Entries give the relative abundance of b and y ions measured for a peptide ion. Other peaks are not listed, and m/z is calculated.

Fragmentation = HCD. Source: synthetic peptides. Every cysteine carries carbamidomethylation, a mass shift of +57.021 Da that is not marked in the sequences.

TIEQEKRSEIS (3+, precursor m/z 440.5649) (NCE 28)
106.050 9 y1
215.139 12 b2
219.134 2 y2
360.206 1 y6²⁺
435.209 3 y4
486.759 12 b8²⁺
488.757 6 y8²⁺
551.280 7 b9²⁺
553.278 100 y9²⁺
591.310 2 y5
607.822 3 b10²⁺
609.820 30 y10²⁺
719.405 2 y6
848.447 2 y7

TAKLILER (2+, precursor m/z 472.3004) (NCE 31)
173.092 13 b2
175.119 40 y1
301.187 9 b3
304.162 6 y2
386.258 57 y6²⁺
414.271 22 b4
417.246 25 y3
421.777 19 y7²⁺
527.355 5 b5
530.330 75 y4
643.414 100 y5
771.509 39 y6
842.546 3 y7

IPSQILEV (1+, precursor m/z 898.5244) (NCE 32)
211.144 11 b2
426.235 100 b4
539.319 60 b5
652.403 14 b6
781.445 11 b7
785.440 8 y7

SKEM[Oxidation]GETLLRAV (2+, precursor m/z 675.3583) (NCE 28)
189.123 5 y2
216.134 59 b2
345.177 31 b3
345.224 26 y3
458.309 24 y4
492.212 13 b4
549.234 4 b5
567.795 8 y10²⁺
571.393 13 y5
581.300 32 b10²⁺
616.819 29 b11²⁺
631.842 28 y11²⁺
672.440 38 y6
678.276 9 b6
779.324 6 b7
801.483 13 y7
858.504 66 y8
892.408 7 b8
1005.540 63 y9
1134.582 100 y10

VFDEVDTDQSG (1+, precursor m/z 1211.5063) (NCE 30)
247.144 22 b2
291.130 8 y3
362.171 48 b3
491.214 100 b4
590.282 13 b5
705.309 13 b6
721.300 5 y7
806.357 7 b7
921.384 7 b8

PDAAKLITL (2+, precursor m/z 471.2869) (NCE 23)
132.102 42 y1
213.087 65 b2
233.150 100 y2
284.124 22 b3
346.234 3 y3
355.161 12 b4
355.216 12 b7²⁺
405.740 66 b8²⁺
483.256 17 b5
587.413 13 y5
596.340 29 b6
658.450 26 y6
709.424 88 b7
729.487 79 y7
810.472 44 b8
844.514 80 y8

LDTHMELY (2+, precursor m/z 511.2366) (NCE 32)
182.081 100 y1
229.118 6 b2
295.165 11 y2
330.166 5 b3
364.158 5 b6²⁺
467.225 21 b4
598.265 29 b5
692.307 2 y5
727.308 95 b6
793.355 2 y6
840.392 18 b7
908.382 4 y7

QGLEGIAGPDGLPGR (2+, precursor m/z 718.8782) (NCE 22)
186.087 5 b2
232.140 1 y2
299.171 18 b3
329.193 57 y3
428.214 15 b4
442.277 3 y4
485.235 5 b5
499.299 17 y5
505.275 3 y11²⁺
569.796 3 y12²⁺
598.320 20 b6
614.326 1 y6
626.338 7 y13²⁺
654.849 2 y14²⁺
669.357 18 b7
711.378 29 y7
726.378 6 b8
768.400 83 y8
839.437 100 y9
938.458 6 b10
952.521 7 y10
995.479 1 b11
1009.543 30 y11
1108.563 19 b12
1138.585 24 y12
1251.669 3 y13
1308.691 3 y14

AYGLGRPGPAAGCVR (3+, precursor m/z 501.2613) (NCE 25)
235.108 6 b2
292.129 4 b3
549.285 17 y11²⁺
605.827 7 y12²⁺
634.338 100 y13²⁺
715.870 3 y14²⁺

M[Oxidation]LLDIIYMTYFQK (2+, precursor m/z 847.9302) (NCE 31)
147.113 7 y1
261.127 100 b2
275.171 14 y2
374.211 78 b3
422.240 38 y3
489.238 74 b4
585.303 29 y4
602.322 25 b5
686.351 28 y5
715.406 4 b6
817.391 29 y6
878.469 2 b7
980.455 62 y7
1093.539 58 y8
1206.623 19 y9
1321.650 49 y10
1434.734 32 y11
1547.818 2 y12